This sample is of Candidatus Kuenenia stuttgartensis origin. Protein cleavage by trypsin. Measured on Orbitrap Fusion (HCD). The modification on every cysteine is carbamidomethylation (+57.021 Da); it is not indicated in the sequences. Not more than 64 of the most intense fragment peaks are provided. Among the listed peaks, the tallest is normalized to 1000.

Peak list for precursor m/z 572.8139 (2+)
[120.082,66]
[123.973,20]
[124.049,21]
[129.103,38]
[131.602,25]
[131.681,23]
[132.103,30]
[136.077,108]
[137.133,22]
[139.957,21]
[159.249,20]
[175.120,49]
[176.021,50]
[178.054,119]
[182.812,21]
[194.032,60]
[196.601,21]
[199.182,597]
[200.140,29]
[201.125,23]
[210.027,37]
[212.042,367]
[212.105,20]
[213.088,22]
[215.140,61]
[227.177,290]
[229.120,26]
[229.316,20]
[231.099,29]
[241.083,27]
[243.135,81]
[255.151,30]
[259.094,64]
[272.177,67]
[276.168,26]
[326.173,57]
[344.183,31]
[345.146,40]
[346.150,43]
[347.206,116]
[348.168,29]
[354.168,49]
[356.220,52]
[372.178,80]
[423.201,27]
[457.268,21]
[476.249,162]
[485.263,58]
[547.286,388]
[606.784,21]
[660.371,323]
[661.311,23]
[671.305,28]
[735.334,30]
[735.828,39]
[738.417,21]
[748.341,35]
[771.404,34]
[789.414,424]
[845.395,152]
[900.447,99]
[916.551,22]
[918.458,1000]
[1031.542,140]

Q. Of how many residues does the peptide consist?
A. 10 amino acid residues.

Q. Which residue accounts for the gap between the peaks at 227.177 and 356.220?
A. Gap: 129.043 | Match: glutamate (E) | Residue mass: 129.043

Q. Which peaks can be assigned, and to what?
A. 918.458 is y8 | 199.182 is a2 | 789.414 is y7 | 547.286 is y5 | 660.371 is y6 | 227.177 is b2 | 476.249 is y4 | 1031.542 is y9 | 347.206 is y3 | 900.447 is y8-H2O | 243.135 is internal LE | 372.178 is internal LEE | 259.094 is internal EE | 215.140 is internal LE-CO | 485.263 is b4 | 356.220 is b3 | 354.168 is internal LEE-H2O | 175.120 is y1 | 771.404 is y7-H2O | 231.099 is internal EE-CO | 241.083 is internal EE-H2O | 276.168 is y2 | 457.268 is a4

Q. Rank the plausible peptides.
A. LLEELAEATR (confidence 0.99)

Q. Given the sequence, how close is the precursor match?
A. Calculated m/z 572.8141 implies an error of -0.3 ppm.

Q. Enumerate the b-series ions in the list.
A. b2, b3 and b4.

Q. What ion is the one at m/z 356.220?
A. It is b3 at m/z 356.220: the first 3 residues (LLE), charge 1+.

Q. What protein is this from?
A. Strongly similar to proton-translocating NADH dehydrogenase I, 51 kDa subunit (NuoF) (nuoF_2, A0A2C9CDQ2, Kuenenia stuttgartiensis), residues 505 to 514 (not unique: other genes encoding it, 1).